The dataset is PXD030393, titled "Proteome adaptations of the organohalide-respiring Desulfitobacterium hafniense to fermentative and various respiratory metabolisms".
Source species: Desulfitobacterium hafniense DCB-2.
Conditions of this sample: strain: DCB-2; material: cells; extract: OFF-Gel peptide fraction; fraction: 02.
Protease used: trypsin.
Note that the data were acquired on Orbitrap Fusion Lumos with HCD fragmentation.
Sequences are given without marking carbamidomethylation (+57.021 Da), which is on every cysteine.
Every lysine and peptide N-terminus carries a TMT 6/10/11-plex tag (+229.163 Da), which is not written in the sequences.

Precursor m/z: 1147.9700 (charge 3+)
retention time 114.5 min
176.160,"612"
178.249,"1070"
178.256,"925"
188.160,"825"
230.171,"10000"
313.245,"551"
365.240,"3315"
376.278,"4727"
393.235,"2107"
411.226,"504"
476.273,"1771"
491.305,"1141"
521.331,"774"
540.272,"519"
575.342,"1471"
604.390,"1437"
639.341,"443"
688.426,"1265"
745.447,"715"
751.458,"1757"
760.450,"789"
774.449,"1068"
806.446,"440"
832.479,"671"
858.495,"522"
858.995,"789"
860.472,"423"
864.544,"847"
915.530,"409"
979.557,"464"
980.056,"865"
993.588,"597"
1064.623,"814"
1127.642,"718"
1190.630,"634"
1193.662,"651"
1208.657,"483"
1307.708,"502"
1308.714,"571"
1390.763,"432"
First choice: YM[Oxidation]VLGSTQEKPAIELNEAEIFLDK (prob. 99%)
Molecular formula: C147[13C]12H256N31[15N]3O47S
Calculated mass: 3440.8721 Da
Matched intensity: 76%
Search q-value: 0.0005
Protein match: Phosphoribosylformylglycinamidine synthase (Dhaf_1471, B8FNZ8)
Taxon: Desulfitobacterium hafniense
Neutral mass: 3440.888 Da
Peak identities:
tag ion: 230.171
a1+: 365.240
y1+: 376.278
b1+: 393.235
int PAIE: 411.226
b2-CH4SO+: 476.273
y2+: 491.305
b2+: 540.272
b3-CH4SO+: 575.342
y3+: 604.390
b3+: 639.341
b4-CH4SO+: 688.426
b5-CH4SO+: 745.447
y4+: 751.458
b10++: 806.446
b6-CH4SO+: 832.479
y5+: 864.544
y6+: 993.588
y7+: 1064.623
b9-CH4SO+: 1190.630
y8+: 1193.662
y9+: 1307.708
y19-NH3++: 1308.714